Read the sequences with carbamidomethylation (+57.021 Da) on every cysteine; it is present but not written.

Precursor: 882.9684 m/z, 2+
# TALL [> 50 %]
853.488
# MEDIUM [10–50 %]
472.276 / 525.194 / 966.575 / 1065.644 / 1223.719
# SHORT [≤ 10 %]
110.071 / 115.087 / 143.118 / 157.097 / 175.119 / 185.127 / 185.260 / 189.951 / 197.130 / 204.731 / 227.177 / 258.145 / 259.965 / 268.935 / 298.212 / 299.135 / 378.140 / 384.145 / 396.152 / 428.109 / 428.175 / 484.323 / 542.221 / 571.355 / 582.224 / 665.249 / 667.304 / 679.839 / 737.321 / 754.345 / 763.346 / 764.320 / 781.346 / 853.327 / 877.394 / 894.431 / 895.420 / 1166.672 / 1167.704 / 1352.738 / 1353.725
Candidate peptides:
#1 GGPSNEGTVLPGQSPVLR 99%
Calculated mass: 1763.9166 Da
Share of listed intensity explained: 73%
Bonds covered: 9 of 17
Source protein: Polypyrimidine tract-binding protein 3 (PTBP3, O95758)
Taxon: Homo sapiens
Precursor neutral mass: 1763.922 Da
Order not shown by the fragments: G1-S4, G7-T8, P11-Q13, P15-L17
Assignments:
  175.12 y1 +R
  484.32 y4 +PVL
  571.36 y5 +S
  853.49 y8 +PGQ
  966.58 y9 +L
  1065.64 y10 +V
  1223.72 y12 +GT
  1352.74 y13 +E
  299.14 b4
  542.22 b6 +NE
  396.15 b5-NH3
  525.19 b6-NH3
  582.22 b7-NH3
  781.35 b9-H2O
  894.43 b10-H2O
  895.42 b10-NH3
  197.13 internal PV
  258.15 internal GTV
  428.18 internal PSNE

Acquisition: In terms of species, the sample is from Homo sapiens. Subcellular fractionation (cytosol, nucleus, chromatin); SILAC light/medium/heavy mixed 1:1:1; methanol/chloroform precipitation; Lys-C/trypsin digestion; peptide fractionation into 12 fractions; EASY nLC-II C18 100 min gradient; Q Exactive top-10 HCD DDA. Note that fragmentation was by HCD.